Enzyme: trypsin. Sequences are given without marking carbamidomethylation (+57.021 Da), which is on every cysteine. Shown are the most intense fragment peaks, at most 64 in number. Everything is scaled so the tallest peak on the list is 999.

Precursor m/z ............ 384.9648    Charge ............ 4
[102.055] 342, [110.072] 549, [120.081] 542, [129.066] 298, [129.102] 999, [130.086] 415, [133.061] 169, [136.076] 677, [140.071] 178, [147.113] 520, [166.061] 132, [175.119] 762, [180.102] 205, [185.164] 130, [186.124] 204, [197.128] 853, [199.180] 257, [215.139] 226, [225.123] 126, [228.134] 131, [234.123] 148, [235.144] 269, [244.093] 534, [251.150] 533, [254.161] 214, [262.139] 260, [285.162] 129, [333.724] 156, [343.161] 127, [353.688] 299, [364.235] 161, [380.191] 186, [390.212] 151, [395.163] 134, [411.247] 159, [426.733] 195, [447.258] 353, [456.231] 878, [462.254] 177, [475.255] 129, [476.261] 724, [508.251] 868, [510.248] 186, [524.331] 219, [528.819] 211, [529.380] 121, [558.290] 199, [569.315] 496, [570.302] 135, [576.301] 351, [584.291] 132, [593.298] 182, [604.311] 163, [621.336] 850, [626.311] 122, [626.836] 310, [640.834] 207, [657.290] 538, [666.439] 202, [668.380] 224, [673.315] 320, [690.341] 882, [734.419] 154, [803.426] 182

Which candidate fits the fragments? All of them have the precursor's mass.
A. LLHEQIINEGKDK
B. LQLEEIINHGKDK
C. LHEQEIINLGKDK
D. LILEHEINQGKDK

A. Counting the matched b and y ions gives 10 for A, 4 for B, 7 for C and 4 for D.

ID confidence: near certain
Fragment ions:
* 102.055 = immonium E
* 110.072 = immonium H
* 129.102 = y1-H2O+
* 130.086 = y1-NH3+
* 147.113 = y1+
* 199.180 = a2+
* 262.139 = y2+
* 364.235 = b3+
* 380.191 = LHE internal
* 447.258 = y4+
* 475.255 = y12+++
* 508.251 = LHEQ internal
* 558.290 = y5-H2O+
* 576.301 = y5+
* 604.311 = b5-NH3+
* 621.336 = b5+
* 673.315 = y6-NH3+
* 690.341 = y6+
* 734.419 = b6+
* 803.426 = y7+